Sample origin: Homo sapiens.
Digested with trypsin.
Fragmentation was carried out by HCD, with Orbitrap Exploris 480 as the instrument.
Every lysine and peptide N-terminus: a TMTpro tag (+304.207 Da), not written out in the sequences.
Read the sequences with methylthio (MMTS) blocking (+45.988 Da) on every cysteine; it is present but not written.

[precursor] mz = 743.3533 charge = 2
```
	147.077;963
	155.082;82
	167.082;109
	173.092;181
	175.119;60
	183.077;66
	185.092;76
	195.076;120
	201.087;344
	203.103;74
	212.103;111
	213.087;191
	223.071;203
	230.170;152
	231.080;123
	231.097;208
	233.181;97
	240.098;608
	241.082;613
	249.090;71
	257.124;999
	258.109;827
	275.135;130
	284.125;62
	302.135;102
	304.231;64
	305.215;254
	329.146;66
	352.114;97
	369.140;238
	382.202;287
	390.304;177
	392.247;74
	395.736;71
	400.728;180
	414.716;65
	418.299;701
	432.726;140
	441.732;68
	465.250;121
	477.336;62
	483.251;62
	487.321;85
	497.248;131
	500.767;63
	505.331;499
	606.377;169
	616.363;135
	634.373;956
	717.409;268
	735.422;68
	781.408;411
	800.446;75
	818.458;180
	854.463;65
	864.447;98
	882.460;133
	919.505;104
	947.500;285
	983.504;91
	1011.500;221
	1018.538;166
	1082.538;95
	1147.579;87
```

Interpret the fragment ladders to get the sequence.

The precursor's neutral mass is 1484.692 Da, given m/z 743.3533 and charge 2+.

b ladder from the N-terminus, baseline proton = 1.007:
b1 418.299: +417.292 = L/I with the terminal +304.21
b2 505.331: +87.032 = S
b3 634.373: +129.042 = E
b4 781.408: +147.035 = M(+15.99)
b5 882.460: +101.052 = T
b6 1011.500: +129.040 = E
b7 1082.538: +71.038 = A
From: last b ion; to: whole peptide (MH+ - H2O); difference: 385.15 = unidentified residues

Putting the steps together: LSEM[Oxidation]TEA<gap 385.15>. This is not a full sequence. Leu and Ile weigh the same, so both are written L.

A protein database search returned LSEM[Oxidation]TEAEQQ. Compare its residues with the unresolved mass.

385.15 Da is EQQ, whose residues add up to 385.160.
Total: 1484.699 Da calculated, 1484.692 Da from the precursor.

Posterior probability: 99%
Peak assignments: y1+ 147.077; y2+ 275.135; b1+ 418.299; b2+ 505.331; b3+ 634.373; b4+ 781.408; b5+ 882.460; b6+ 1011.500; b7+ 1082.538; y2-H2O+ 257.124; y2-NH3+ 258.109; b2-H2O+ 487.321; b3-H2O+ 616.363; b4-CH4SO+ 717.409; b5-CH4SO+ 818.458; b5-H2O+ 864.447; b6-CH4SO+ 947.500; b7-CH4SO+ 1018.538; b8-CH4SO+ 1147.579; a1+ 390.304; a2+ 477.336; a3+ 606.377; a5+ 854.463; a6+ 983.504; int. EA-CO 173.092; int. EA-H2O 183.077; int. EA 201.087; int. TE-CO 203.103; int. TE-H2O 213.087; int. M[Oxidation]T-H2O 231.080; int. TE 231.097; int. M[Oxidation]T 249.090; int. TEA-H2O 284.125; int. TEA 302.135; int. AEQ 329.146; intact tag 305.215